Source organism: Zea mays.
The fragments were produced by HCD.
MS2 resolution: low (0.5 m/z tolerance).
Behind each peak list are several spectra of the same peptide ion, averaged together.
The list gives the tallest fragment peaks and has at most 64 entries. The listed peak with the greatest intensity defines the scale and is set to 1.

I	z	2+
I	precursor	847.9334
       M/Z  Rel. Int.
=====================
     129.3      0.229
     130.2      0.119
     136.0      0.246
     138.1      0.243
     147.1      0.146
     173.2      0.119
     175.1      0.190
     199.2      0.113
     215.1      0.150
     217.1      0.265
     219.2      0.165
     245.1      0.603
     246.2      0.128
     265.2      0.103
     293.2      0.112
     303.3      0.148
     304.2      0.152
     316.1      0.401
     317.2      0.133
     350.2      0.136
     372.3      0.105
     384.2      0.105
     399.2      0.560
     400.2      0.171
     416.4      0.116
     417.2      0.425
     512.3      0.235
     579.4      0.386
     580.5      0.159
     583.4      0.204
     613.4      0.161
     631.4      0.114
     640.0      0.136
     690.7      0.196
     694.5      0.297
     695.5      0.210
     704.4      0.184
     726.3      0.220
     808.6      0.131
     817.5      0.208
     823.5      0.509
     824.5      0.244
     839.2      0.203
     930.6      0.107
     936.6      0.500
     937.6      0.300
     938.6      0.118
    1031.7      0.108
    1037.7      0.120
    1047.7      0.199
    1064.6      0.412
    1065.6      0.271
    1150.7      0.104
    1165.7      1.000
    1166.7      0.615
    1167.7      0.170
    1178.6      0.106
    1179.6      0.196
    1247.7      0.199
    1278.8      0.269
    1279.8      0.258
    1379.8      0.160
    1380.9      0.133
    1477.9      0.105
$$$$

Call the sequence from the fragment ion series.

The 2+ precursor at m/z 847.9334 corresponds to a neutral mass of 1693.852 Da.

Series: y; read from: C-terminus; start: water plus a proton (19.018):
y1 147.1: +128.1 = K/Q
y2 303.3: +156.2 = R
y3 416.4: +113.1 = L/I
y4 579.4: +163.0 = Y
y5 694.5: +115.1 = D
y6 823.5: +129.0 = E
y7 936.6: +113.1 = L/I
y8 1064.6: +128.0 = K/Q
y9 1165.7: +101.1 = T
y10 1278.8: +113.1 = L/I
y11 1379.8: +101.0 = T
How far from the last y ion to MH+? 315.1 = a gap, perhaps E + W

The b ladder begins at 1.007 (a proton) and is read from the N-terminus:
b2 245.1: +244.1 = a gap, perhaps D + E, or F + P, or L/I + M, or M(+15.99) + P
b3 316.1: +71.0 = A
b4 417.2: +101.1 = T
b6 631.4: +214.2 = a gap, perhaps D + V, or L/I + T

Result: <244.1>ATLT(K/Q)LEDYLR(K/Q), incomplete where a mass is shown. Read L as L or I.

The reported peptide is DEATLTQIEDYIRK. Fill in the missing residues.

- DE: calculated 244.070, observed 244.1
Peptide mass: 1693.852 Da (calculated).

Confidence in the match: 99%
Ion assignments:
147.1 → y1
303.3 → y2
416.4 → y3
579.4 → y4
694.5 → y5
823.5 → y6
936.6 → y7
1064.6 → y8
1165.7 → y9
583.4 → y9++
1278.8 → y10
640.0 → y10++
1379.8 → y11
690.7 → y11++
245.1 → b2
316.1 → b3
417.2 → b4
631.4 → b6
399.2 → b4-H2O
512.3 → b5-H2O
613.4 → b6-H2O
217.1 → a2
839.2 → prec-H2O++
400.2 → b4-H2O isotope
580.5 → y4 isotope
824.5 → y6 isotope
937.6 → y7 isotope
1065.6 → y8 isotope
1166.7 → y9 isotope
1279.8 → y10 isotope
1380.9 → y11 isotope